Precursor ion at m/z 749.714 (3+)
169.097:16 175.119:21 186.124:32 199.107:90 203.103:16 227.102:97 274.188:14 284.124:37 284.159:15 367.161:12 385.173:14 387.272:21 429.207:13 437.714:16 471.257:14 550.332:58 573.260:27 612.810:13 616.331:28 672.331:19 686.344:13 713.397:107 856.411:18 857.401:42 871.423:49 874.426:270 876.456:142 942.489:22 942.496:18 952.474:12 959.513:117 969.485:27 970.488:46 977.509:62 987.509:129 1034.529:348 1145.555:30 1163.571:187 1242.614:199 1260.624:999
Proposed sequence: TTVKE(cam)SNGLPEGTYYYIVR (55%); alternatively TTVK(cam)ESNGLPEGTYYYIVR (15%); alternatively something unlisted (30%)
Positional isomers that this scan does not fully resolve.
Neutral mass: 2246.120 Da
What each peak is (best match): 1260.624: y10, 1034.529: y8, 874.426: b8, 1242.614: y10-H2O, 1163.571: y9, 876.456: y6, 987.509: b9, 959.513: a9, 713.397: y5, 227.102: PE internal, 199.107: PE-CO internal, 977.509: y7, 550.332: y4, 970.488: b9-NH3, 857.401: b8-NH3, 284.124: PEG internal, 1145.555: y9-H2O, 616.331: b5, 175.119: y1, 387.272: y3, 856.411: b8-H2O, 437.714: b8^2, 203.103: b2, 284.159: b3-H2O, 385.173: PEGT internal, 274.188: y2, 429.207: b8-NH3^2, 686.344: b13^2

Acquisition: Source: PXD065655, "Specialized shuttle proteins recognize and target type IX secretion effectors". The sample analysed here came from Flavobacterium johnsoniae. Proteins were subjected to digestion with trypsin. Which instrument? Q Exactive Plus. Processing: isotope clusters collapsed and converted to charge 1; other peaks left as measured.